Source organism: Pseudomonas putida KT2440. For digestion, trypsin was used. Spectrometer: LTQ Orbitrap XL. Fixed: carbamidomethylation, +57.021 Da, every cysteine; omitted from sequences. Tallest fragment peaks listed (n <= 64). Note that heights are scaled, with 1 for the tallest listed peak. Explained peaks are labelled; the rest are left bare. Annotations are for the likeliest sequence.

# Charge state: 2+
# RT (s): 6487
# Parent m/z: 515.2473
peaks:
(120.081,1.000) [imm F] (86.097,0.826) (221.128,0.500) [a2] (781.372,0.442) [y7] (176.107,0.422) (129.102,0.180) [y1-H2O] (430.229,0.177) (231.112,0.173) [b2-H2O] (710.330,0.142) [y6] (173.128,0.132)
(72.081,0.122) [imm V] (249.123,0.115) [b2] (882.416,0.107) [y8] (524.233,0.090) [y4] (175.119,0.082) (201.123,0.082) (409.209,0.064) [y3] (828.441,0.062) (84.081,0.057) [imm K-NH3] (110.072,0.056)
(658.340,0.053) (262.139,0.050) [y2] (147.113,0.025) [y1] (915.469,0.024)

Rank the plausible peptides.
FTASVDFDK, probability 0.99

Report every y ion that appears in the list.
y1, y2, y3, y4, y6, y7 and y8.

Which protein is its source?
Argininosuccinate lyase (argH, P59618), residues 25 to 33.

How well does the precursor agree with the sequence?
We calculate m/z 515.2480, so the error is -1.4 ppm.

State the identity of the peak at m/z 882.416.
m/z 882.416: y8, the last 8 residues (TASVDFDK), charge 1+.